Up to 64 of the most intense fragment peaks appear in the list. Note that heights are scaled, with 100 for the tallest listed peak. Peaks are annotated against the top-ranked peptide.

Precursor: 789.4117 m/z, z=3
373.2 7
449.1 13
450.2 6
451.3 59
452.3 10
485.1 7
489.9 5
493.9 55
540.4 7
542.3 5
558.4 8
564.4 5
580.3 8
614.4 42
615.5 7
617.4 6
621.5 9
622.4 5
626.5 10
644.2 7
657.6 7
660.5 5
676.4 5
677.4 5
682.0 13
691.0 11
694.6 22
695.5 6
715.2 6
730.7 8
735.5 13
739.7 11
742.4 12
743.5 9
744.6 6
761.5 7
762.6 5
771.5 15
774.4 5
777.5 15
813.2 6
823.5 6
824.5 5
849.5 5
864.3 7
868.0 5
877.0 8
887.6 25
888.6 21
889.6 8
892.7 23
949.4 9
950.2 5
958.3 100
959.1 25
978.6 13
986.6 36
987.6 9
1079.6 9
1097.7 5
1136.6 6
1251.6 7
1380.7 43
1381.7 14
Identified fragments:
- 958.3: b14++
- 451.3: y1
- 493.9: y5++
- 1380.7: b10
- 614.4: y2
- 986.6: y5
- 1381.7: b10 iso1
- 682.0: b10-H2O++
- 978.6: b6
- 735.5: b4
- 742.4: y3
- 691.0: b10++
- 739.7: b11++
- 452.3: y1 iso1
- 626.5: b9++
- 1079.6: b7
- 987.6: y5 iso1
- 877.0: b13++
- 558.4: y6++
- 615.5: y2 iso1
- 540.4: b7++
- 1251.6: b9
- 1136.6: b8
- 617.4: b9-H2O++
- 849.5: b5
- 1097.7: y6-H2O
- 868.0: b13-H2O++
What it could be:
#1 (tmtpro)-TCLLNETGDEPFQYK(tmtpro) | high
Mods: a TMTpro tag on the N-terminus and a TMTpro tag on K15 | Elemental formula: C93[13C]14H166N20[15N]4O33S | Calculated mass: 2365.2121 Da | Species: Homo sapiens | Order not shown by the fragments: T1-L4

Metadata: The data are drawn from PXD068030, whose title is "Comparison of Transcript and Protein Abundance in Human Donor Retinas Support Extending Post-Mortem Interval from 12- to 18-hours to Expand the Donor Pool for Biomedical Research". The sample was taken from Homo sapiens. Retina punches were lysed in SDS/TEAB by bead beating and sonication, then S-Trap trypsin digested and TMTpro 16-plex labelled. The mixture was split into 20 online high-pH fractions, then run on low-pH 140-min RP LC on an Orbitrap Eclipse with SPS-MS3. Digestion of the proteins employed trypsin. Fragmentation was carried out by CID, with Orbitrap Eclipse as the instrument. Expect fragment mass errors of up to 0.5 m/z.